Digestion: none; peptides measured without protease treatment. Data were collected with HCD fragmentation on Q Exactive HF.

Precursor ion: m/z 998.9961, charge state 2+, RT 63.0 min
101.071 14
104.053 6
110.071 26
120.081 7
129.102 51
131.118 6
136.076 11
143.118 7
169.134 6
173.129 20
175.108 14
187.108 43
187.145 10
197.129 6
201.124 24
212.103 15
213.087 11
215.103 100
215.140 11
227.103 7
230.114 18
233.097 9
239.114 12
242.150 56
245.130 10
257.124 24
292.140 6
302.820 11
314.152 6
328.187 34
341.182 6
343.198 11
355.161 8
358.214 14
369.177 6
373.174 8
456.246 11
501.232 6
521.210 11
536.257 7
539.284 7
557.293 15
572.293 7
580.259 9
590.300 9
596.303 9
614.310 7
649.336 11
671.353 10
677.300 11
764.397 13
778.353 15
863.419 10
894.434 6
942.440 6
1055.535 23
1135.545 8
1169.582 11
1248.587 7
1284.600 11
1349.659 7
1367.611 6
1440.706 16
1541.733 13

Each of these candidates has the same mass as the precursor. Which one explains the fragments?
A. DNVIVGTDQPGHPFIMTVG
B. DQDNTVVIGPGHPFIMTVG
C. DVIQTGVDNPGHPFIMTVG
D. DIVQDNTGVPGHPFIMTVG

The answer is C. Ion matches (b and y): 4 for A, 4 for B, 13 for C and 7 for D.

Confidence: 99%
Assigned peaks: 215.103 = b2; 242.150 = int. IQ; 187.108 = a2; 328.187 = b3; 110.071 = imm(H); 201.124 = int. TV; 1055.535 = y10; 173.129 = int. TV-28; 230.114 = int. QT; 1440.706 = y14; 212.103 = int. NP; 557.293 = b5; 101.071 = imm(Q); 175.108 = y2; 358.214 = int. PFI; 1541.733 = y15; 764.397 = y7; 343.198 = int. IQT; 649.336 = y6-18; 1284.600 = y12; 456.246 = b4; 1169.582 = y11; 245.130 = int. PF; 596.303 = b6-18; 590.300 = int. PFIMT; 233.097 = int. MT; 373.174 = int. TGVD; 120.081 = imm(F); 614.310 = b6; 539.284 = b5-18; 292.140 = int. PGH; 104.053 = imm(M); 942.440 = b9